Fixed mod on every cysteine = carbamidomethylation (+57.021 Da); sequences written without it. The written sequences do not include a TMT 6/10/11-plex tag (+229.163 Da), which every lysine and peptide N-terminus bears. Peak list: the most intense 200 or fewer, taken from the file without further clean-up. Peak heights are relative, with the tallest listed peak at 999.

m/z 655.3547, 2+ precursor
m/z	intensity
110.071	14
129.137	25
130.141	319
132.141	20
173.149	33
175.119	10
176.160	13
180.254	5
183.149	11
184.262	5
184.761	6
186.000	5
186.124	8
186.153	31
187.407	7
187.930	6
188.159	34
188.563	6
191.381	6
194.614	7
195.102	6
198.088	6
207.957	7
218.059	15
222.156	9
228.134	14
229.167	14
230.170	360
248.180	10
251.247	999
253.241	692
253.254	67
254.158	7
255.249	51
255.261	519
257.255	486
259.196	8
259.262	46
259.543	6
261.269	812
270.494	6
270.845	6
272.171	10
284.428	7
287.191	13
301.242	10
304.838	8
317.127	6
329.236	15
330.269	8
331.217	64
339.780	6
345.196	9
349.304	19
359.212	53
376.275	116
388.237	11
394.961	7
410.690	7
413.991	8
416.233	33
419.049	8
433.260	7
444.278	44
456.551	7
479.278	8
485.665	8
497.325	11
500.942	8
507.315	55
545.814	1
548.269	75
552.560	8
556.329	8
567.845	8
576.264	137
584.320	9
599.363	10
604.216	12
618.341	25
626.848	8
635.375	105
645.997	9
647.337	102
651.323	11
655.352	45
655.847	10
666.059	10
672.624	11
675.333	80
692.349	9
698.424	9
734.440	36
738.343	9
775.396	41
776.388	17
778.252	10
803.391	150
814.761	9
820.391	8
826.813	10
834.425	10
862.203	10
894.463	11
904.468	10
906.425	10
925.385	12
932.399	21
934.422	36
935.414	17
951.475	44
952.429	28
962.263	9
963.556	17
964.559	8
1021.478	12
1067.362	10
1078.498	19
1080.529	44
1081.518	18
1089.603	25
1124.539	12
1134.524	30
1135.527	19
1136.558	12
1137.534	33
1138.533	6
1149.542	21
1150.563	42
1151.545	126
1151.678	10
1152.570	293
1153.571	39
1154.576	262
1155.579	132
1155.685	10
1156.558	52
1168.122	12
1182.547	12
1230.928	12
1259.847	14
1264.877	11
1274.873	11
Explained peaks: y1 (376.28), y2 (507.32), y3 (635.38), y4 (734.44), y5 (894.46), b1 (359.21), b2 (416.23), b3 (576.26), b4 (675.33), b5 (803.39), b6 (934.42), y3-NH3 (618.34), a1 (331.22), a2 (388.24), a3 (548.27), a4 (647.34), a5 (775.40), prec++ (655.35), tag ion (230.17), reporter ion (129.14), reporter ion (130.14), prec++ 13C (655.85)
Ranked matches:
1. EGCVQMK, probable
Precursor error: +1.0 ppm
Protein: EF-hand domain-containing protein (MGAL_10B044847, A0A8B6BEK1)
Species: Mytilus galloprovincialis
Observed mass: 1308.695 Da

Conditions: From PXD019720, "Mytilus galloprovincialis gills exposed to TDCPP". Sample species: Mytilus galloprovincialis. The sample: run type: fraction series; material: gills; mixed conditions: control, solvent control (acetone) and TDCPP 10 µg/L at 7 and 28 days; extract: high pH reversed-phase peptide fraction; fraction: fraction 4. The digesting enzyme was trypsin. The instrument was LTQ Orbitrap Elite.